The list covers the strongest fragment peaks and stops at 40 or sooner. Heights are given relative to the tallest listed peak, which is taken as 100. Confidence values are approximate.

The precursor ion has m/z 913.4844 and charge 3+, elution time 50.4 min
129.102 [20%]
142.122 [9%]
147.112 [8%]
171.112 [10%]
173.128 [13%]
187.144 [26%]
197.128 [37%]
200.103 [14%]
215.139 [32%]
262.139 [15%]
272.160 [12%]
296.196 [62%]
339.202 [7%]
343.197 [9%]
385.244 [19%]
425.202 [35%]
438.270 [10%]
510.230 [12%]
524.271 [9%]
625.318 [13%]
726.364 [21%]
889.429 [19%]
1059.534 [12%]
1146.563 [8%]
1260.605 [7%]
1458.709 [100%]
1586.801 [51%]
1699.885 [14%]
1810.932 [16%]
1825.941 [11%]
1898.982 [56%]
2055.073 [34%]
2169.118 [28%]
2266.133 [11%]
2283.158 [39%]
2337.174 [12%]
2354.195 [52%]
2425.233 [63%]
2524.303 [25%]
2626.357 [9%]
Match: LTVAANNGVAQIKPTNSGLYTTVYDK
Probability correct: 0.99
Mods: none
Monoisotopic mass: 2737.4287 Da
Backbone bonds with an ion: 20 of 25
Fragment matches: 129.10 = y1-H2O | 147.11 = y1 | 171.11 = internal VA | 187.14 = a2 | 197.13 = b2-H2O | 200.10 = internal AQ | 215.14 = b2 | 262.14 = y2 | 272.16 = internal TVA | 296.20 = b3-H2O | 343.20 = internal TVAA | 385.24 = b4 | 425.20 = y3 | 438.27 = b5-H2O | 524.27 = y4 | 625.32 = y5 | 726.36 = y6 | 889.43 = y7 | 1059.53 = y9 | 1146.56 = y10 | 1260.61 = y11 | 1458.71 = y13 | 1586.80 = y14 | 1699.89 = y15 | 1810.93 = y16-NH3 | 1898.98 = y17 | 2055.07 = y19 | 2169.12 = y20 | 2266.13 = y21-NH3 | 2283.16 = y21 | 2337.17 = y22-NH3 | 2354.20 = y22 | 2425.23 = y23 | 2524.30 = y24

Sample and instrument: Sample from Staphylococcus aureus. Sample conditions: extract: insoluble protein fraction, trypsin digest. The proteins underwent trypsin digestion. MS/MS acquired on Q Exactive.